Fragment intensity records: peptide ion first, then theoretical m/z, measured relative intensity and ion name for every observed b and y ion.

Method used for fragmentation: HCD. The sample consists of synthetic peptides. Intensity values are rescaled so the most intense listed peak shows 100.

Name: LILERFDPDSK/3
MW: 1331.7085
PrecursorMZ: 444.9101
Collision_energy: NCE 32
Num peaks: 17
147.113 17 y1
223.616 1 y4^2
227.175 14 b2
234.145 100 y2
340.259 1 b3
349.172 7 y3
432.714 2 y7^2
446.225 66 y4
497.235 3 y8^2
553.777 36 y9^2
561.251 1 y5
610.320 10 y10^2
708.320 2 y6
864.421 1 y7
887.499 1 b7
993.464 2 y8
1106.548 1 y9

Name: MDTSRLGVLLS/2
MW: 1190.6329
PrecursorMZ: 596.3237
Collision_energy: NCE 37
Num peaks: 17
106.050 7 y1
219.134 24 y2
247.075 11 b2
332.218 1 y3
348.122 2 b3
381.184 4 b7^2
430.718 4 b8^2
487.260 1 b9^2
530.803 1 y10^2
591.255 12 b5
704.340 4 b6
757.493 2 y7
761.361 29 b7
860.429 100 b8
973.514 87 b9
1060.600 14 y10
1086.598 3 b10

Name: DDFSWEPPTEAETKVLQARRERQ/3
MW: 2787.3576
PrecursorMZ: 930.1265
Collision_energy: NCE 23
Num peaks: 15
147.076 3 y1
231.061 1 b2
378.130 4 b3
465.162 5 b4
651.241 2 b5
692.910 1 y11^2
780.284 4 b6
792.950 3 y13^2
857.471 3 y14^2
907.995 1 y15^2
956.522 7 y16^2
1005.048 100 y17^2
1069.569 18 y18^2
1162.609 6 y19^2
1206.125 3 y20^2

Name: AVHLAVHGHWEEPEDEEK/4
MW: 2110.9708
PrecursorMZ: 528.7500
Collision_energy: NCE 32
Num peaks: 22
147.113 45 y1
171.113 24 b2
276.155 21 y2
308.172 38 b3
373.664 80 y6^2
405.198 10 y3
413.212 33 b11^3
421.256 20 b4
456.227 38 b12^3
461.754 49 b9^2
488.577 13 b13^3
492.293 11 b5
507.880 5 y12^3
520.225 51 y4
554.794 17 b10^2
602.276 18 y15^3
619.315 60 b11^2
647.962 28 y16^3
649.268 30 y5
683.836 35 b12^2
746.320 100 y6
875.363 10 y7

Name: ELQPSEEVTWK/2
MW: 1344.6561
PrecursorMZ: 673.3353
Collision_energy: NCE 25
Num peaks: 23
147.113 3 y1
243.134 7 b2
333.192 4 y2
371.193 15 b3
396.200 1 y6^2
434.240 9 y3
439.716 2 y7^2
468.245 1 b4
488.243 27 y8^2
533.308 4 y4
552.272 6 y9^2
555.277 1 b5
608.814 1 y10^2
662.351 5 y5
684.320 1 b6
791.393 3 y6
813.362 1 b7
878.425 5 y7
912.431 1 b8
975.478 100 y8
1013.479 1 b9
1103.537 4 y9
1199.558 1 b10

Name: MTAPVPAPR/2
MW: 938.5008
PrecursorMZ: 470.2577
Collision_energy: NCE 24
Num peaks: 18
175.119 1 y1
220.634 3 y4^2
233.095 20 b2
270.169 2 y5^2
272.172 1 y2
304.133 7 b3
318.695 36 y6^2
343.209 1 y3
354.214 30 y7^2
401.185 2 b4
404.737 1 y8^2
440.262 67 y4
500.254 3 b5
539.330 7 y5
636.383 100 y6
668.344 1 b7
707.420 38 y7
808.468 15 y8

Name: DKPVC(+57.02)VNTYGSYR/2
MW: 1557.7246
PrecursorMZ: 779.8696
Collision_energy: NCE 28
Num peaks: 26
175.119 2 y1
244.129 10 b2
338.182 1 y2
341.182 1 b3
425.214 1 y3
440.250 3 b4
480.233 1 y8^2
482.236 5 y4
560.248 3 y9^2
600.281 2 b5
609.782 1 y10^2
645.299 5 y5
658.309 100 y11^2
699.349 3 b6
722.356 16 y12^2
746.347 6 y6
813.392 1 b7
860.390 18 y7
914.440 1 b8
959.458 13 y8
1077.503 1 b9
1119.489 32 y9
1218.557 8 y10
1221.557 1 b11
1315.610 43 y11
1384.620 1 b12

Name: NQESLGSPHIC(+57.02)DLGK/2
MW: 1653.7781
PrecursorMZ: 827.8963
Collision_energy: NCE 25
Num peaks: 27
147.113 7 y1
204.134 22 y2
243.109 63 b2
317.218 36 y3
372.151 42 b3
432.245 6 y4
459.183 26 b4
572.267 11 b5
592.276 39 y5
629.289 11 b6
642.324 12 y12^2
705.360 11 y6
706.846 37 y13^2
716.321 23 b7
770.875 16 y14^2
842.419 11 y7
939.472 93 y8
950.433 17 b9
1026.504 28 y9
1063.517 25 b10
1083.525 100 y10
1196.609 41 y11
1283.641 57 y12
1338.574 24 b12
1412.684 51 y13
1451.658 15 b13
1508.680 4 b14

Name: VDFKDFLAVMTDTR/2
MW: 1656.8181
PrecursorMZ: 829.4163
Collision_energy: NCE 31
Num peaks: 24
175.119 10 y1
215.103 8 b2
276.167 100 y2
362.171 6 b3
391.194 19 y3
490.266 7 b4
492.241 8 y4
605.293 26 b5
623.282 29 y5
648.834 21 y11^2
722.350 76 y6
722.369 76 y12^2
752.361 15 b6
779.882 11 y13^2
793.387 82 y7
865.445 11 b7
906.471 47 y8
936.483 10 b8
1035.551 8 b9
1053.540 44 y9
1166.591 3 b10
1168.567 91 y10
1296.662 11 y11
1382.666 7 b12

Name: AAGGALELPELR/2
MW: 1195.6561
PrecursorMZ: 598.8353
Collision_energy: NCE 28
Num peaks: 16
143.081 25 b2
175.119 21 y1
200.103 10 b3
257.124 32 b4
288.203 10 y2
328.162 37 b5
441.246 25 b6
514.298 94 y4
570.288 21 b7
627.382 61 y5
683.372 12 b8
756.425 100 y6
869.509 83 y7
940.546 24 y8
997.568 14 y9
1054.589 21 y10

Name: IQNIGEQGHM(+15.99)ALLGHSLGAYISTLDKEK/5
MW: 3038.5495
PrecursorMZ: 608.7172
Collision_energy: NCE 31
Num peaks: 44
147.113 18 y1
202.629 4 y3^2
242.150 97 b2
276.155 10 y2
316.684 6 y5^2
356.193 38 b3
367.208 13 y6^2
404.250 18 y3
410.724 36 y7^2
467.266 11 y8^2
469.277 7 b4
519.277 36 y4
521.279 7 y14^3
540.286 6 y15^3
548.798 5 y9^2
568.283 6 b16^3
598.280 2 b11^2
612.827 9 y11^2
624.984 5 b18^3
632.361 36 y5
648.663 12 b19^3
669.369 4 y12^2
711.364 8 b13^2
712.885 14 y13^2
733.409 38 y6
734.053 4 y20^3
753.060 7 y21^3
781.415 14 y14^2
795.746 4 y22^3
803.406 9 b23^3
809.925 12 y15^2
820.441 100 y7
840.421 4 b8
851.920 19 b16^2
857.767 60 y24^3
866.467 8 y16^2
895.462 7 y25^3
908.462 6 b17^2
933.476 21 y26^3
972.491 12 b19^2
1054.023 5 b20^2
1096.589 7 y9
1224.647 10 y11
1424.763 4 y13

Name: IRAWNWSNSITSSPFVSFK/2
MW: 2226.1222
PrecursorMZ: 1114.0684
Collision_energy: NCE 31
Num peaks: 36
147.113 34 y1
270.192 6 b2
294.181 45 y2
341.230 6 b3
381.213 100 y3
480.282 37 y4
500.261 4 y9^2
527.309 4 b4
558.273 7 b9^2
614.815 4 b10^2
627.350 6 y5
641.352 10 b5
665.339 9 b11^2
724.403 72 y6
752.371 4 b13^2
800.897 6 b14^2
811.435 15 y7
827.431 15 b6
874.431 10 b15^2
898.467 17 y8
914.463 9 b7
967.481 4 b17^2
999.515 19 y9
1028.506 15 b8
1057.526 7 y18^2
1112.599 5 y10
1115.538 11 b9
1199.631 6 y11
1228.622 34 b10
1329.670 22 b11
1400.706 7 y13
1416.702 22 b12
1503.734 70 b13
1700.828 3 y15
1846.923 20 b16
1933.956 7 b17